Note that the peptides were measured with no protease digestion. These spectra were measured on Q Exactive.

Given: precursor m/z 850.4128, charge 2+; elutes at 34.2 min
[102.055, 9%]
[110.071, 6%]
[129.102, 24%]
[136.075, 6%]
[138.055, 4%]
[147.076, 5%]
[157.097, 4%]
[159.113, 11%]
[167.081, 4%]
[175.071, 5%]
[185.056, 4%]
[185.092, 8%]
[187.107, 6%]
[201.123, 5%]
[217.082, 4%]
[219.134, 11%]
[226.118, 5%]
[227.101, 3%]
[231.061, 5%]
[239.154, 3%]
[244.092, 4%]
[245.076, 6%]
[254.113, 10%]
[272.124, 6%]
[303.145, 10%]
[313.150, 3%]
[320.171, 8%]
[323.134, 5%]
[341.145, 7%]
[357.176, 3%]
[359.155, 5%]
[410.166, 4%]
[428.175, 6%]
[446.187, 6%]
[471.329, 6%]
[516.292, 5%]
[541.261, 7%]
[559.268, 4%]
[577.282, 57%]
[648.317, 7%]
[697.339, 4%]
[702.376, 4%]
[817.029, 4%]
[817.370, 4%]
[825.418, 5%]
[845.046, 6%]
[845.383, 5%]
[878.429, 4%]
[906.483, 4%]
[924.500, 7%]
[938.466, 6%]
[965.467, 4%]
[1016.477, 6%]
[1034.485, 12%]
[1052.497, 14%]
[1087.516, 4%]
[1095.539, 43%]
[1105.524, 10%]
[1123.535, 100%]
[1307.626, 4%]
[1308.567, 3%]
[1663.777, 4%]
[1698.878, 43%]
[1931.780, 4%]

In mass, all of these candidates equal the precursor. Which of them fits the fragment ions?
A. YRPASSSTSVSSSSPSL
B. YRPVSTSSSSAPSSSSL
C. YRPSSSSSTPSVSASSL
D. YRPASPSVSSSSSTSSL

B: YRPVSTSSSSAPSSSSL. Matching the b and y ions to the spectrum gives 4 for A, 10 for B, 2 for C and 2 for D.

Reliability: high
Labelled peaks: 136.075 immonium Y, 147.076 int(SS-CO), 157.097 int(PS-CO), 159.113 int(VS-CO), 167.081 int(PS-H2O), 175.071 int(SS), 185.092 int(PS), 187.107 int(VS), 201.123 y2-H2O, 219.134 y2, 254.113 int(PSS-H2O), 272.124 int(PSS), 303.145 b2-NH3, 320.171 b2, 359.155 int(PSSS), 446.187 int(PSSSS), 516.292 b4, 559.268 y6-H2O, 577.282 y6, 648.317 y7, 878.429 b8, 965.467 b9, 1034.485 b10-H2O, 1052.497 b10, 1095.539 a11, 1105.524 b11-H2O, 1123.535 b11, 1307.626 b13